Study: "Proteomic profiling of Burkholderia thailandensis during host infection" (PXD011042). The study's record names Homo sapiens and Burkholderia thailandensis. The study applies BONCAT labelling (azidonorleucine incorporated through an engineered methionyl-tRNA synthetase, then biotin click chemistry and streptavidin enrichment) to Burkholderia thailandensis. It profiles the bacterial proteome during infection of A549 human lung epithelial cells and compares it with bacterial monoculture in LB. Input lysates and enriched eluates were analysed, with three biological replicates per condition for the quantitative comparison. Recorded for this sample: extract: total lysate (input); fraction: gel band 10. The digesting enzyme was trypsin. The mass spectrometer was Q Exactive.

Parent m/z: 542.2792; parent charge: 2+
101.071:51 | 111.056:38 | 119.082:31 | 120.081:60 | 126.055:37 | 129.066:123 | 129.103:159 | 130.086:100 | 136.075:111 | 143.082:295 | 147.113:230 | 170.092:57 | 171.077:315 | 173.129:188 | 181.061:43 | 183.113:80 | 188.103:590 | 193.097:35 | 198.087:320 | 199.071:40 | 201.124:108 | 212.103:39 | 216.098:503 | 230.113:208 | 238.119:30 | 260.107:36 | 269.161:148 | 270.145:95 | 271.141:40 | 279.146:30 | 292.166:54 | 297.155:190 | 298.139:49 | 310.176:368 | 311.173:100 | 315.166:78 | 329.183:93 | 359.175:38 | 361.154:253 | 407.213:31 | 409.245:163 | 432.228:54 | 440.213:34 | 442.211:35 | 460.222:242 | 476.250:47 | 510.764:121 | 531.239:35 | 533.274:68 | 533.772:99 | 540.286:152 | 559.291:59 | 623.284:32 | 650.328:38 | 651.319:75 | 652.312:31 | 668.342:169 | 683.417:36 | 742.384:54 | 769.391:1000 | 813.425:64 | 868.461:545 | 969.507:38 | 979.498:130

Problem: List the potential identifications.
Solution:
1) NTVTQMVYK - almost certain

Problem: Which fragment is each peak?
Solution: 101.071 (Imm-Q), 129.103 (y1-H2O), 130.086 (y1-NH3), 136.075 (Imm-Y), 147.113 (y1), 173.129 (internal-TV-CO), 183.113 (internal-TV-H2O), 188.103 (a2), 198.087 (b2-H2O), 199.071 (b2-NH3), 201.124 (internal-TV), 212.103 (internal-TQ-H2O), 216.098 (b2), 230.113 (internal-TQ), 260.107 (internal-QM), 292.166 (y2-H2O), 297.155 (b3-H2O), 298.139 (b3-NH3), 310.176 (y2), 311.173 (internal-VTQ-H2O), 315.166 (b3), 329.183 (internal-VTQ), 359.175 (internal-QMV), 361.154 (internal-TQM), 409.245 (y3), 460.222 (internal-VTQM), 476.250 (y8-H2O 2+), 533.274 (parent-H2O 2+), 540.286 (y4), 651.319 (y5-NH3), 668.342 (y5), 769.391 (y6), 868.461 (y7), 969.507 (y8)

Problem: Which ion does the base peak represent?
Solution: It is y6 at m/z 769.391: the last 6 residues (TQMVYK), charge 1+.

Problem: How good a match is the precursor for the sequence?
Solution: Compared with the calculated m/z (542.2788), the error amounts to +0.8 ppm.

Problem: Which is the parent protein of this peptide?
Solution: RNA-binding protein Hfq (hfq, Q2SWD9, Burkholderia thailandensis), residues 49 to 57.